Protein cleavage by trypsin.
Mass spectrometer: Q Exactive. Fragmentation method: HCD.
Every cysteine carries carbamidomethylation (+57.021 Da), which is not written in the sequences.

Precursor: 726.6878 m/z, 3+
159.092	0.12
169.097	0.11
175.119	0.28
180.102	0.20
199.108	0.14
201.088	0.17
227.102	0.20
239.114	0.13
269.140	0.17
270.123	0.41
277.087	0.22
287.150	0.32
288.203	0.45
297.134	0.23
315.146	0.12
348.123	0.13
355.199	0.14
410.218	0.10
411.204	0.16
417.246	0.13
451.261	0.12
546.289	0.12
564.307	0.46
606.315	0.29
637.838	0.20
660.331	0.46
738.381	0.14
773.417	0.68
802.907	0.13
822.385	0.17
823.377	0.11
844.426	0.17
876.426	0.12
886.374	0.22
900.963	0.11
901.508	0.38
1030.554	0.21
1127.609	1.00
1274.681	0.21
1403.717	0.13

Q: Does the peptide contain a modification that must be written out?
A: Yes. Reportable: oxidation on M4.

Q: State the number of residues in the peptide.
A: 17 residues in total.

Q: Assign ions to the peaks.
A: 159.092 imm(W), 175.119 y1, 199.108 internal PE-CO, 227.102 internal PE, 287.150 a2, 288.203 y2, 297.134 b2-H2O, 315.146 b2, 348.123 internal M[+15.9949]EA, 410.218 b3-H2O, 411.204 b3-NH3, 417.246 y3, 451.261 y7++, 564.307 y9++, 637.838 y10++, 822.385 b13-NH3++, 886.374 b7-H2O, 901.508 y7, 1030.554 y8, 1127.609 y9, 1274.681 y10, 1403.717 y11

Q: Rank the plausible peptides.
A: QWIM[+15.9949]EAEFPERLNTEIR
Certainty: highly likely
Runners-up: none close

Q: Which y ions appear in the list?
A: y1, y2, y3, y7, y8, y9, y10 and y11.

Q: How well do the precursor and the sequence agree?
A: Against the calculated m/z of 726.6931, the error is -7.3 ppm.

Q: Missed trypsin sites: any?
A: 1, on the C-terminal side of R11.

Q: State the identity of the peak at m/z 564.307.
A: It is y9++ at m/z 564.307: the last 9 residues (PERLNTEIR), charge 2+.